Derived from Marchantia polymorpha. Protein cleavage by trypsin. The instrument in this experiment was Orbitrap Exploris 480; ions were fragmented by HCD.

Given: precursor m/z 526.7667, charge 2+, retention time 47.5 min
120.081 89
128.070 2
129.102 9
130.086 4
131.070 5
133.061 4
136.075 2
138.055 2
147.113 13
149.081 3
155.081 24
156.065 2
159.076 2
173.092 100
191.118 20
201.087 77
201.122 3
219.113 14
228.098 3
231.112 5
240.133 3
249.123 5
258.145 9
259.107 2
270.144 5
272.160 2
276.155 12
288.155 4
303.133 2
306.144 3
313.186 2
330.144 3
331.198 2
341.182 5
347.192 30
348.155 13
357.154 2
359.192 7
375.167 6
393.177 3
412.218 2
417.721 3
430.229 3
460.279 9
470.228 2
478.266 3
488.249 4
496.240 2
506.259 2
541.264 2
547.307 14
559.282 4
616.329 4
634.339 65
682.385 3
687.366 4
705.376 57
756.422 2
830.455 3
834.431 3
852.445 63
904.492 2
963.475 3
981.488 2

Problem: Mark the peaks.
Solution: 147.11 is y1; 276.16 is y2; 347.19 is y3; 460.28 is y4; 547.31 is y5; 634.34 is y6; 705.38 is y7; 852.45 is y8; 981.49 is y9; 201.09 is b2; 348.16 is b3; 129.10 is y1-H2O; 130.09 is y1-NH3; 258.15 is y2-H2O; 616.33 is y6-H2O; 687.37 is y7-H2O; 834.43 is y8-H2O; 417.72 is y8-H2O 2+; 963.48 is y9-H2O; 330.14 is b3-H2O; 173.09 is a2; 159.08 is internal-AS; 191.12 is internal-FA-CO; 201.12 is internal-SI; 219.11 is internal-FA; 270.14 is internal-SSI-H2O; 272.16 is internal-SIA; 288.16 is internal-SSI; 306.14 is internal-FAS; 359.19 is internal-ASSI; 393.18 is internal-FASS; 120.08 is immonium F

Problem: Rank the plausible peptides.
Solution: AEFASSIAEK - 99%

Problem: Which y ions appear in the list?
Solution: y1, y2, y3, y4, y5, y6, y7, y8 and y9.

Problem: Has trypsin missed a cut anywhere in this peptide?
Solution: No site was missed.

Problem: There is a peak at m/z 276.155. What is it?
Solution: The m/z 276.155 peak is y2, meaning the last 2 residues (EK), charge 1+.